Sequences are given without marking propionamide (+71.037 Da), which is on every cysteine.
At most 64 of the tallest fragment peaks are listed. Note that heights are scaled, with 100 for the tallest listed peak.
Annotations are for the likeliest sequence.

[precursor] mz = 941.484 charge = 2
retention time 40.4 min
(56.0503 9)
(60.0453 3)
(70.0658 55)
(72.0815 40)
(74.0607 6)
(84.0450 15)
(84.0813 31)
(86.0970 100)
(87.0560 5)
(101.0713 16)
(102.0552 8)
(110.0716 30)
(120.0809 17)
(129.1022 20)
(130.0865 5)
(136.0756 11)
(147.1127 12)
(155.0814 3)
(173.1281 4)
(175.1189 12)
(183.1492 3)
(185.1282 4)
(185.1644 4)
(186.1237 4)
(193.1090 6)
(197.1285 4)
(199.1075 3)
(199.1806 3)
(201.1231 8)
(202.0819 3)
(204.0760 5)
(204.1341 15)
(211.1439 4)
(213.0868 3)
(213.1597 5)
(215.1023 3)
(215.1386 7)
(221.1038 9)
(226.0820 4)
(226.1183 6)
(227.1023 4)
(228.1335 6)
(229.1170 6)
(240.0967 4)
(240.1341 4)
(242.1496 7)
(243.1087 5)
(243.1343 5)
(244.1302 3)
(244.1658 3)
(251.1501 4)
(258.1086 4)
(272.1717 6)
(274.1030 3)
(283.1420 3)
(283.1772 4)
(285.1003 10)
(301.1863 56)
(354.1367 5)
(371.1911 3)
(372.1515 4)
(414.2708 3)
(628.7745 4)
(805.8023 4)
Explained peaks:
  70.0658 immonium P
  72.0815 immonium V
  84.0813 immonium K-NH3
  86.0970 immonium L/I
  110.0716 immonium H
  120.0809 immonium F
  129.1022 y1-H2O
  130.0865 y1-NH3
  136.0756 immonium Y
  147.1127 y1
  155.0814 internal PG
  183.1492 internal IP-CO
  185.1644 internal VL-CO
  186.1237 y2-H2O
  204.1341 y2
  211.1439 internal IP
  213.1597 internal VL
  215.1023 internal DV
  221.1038 b2-CH4SO
  244.1302 internal KD
  283.1772 y3-H2O
  285.1003 b2
  301.1863 y3
  414.2708 y4
  628.7745 b10²⁺
ID: HM[+15.9949]YVFGDFKDVLIPGK - good, 90%
Modified residues: oxidation on M2 | Formula: C89H132N20O23S | Calculated monoisotopic mass: 1880.9495 Da | Matched intensity: 68% | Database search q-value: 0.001 | Neutral mass: 1880.953 Da | Order not fixed by the main ion series: H1-M2, Y3-D10, V11-L12

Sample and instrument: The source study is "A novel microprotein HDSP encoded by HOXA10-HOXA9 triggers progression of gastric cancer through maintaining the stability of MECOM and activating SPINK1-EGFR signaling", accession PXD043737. The biological source of the sample is Homo sapiens. For digestion, trypsin was used. Spectra were acquired by HCD fragmentation; the instrument was Q Exactive HF.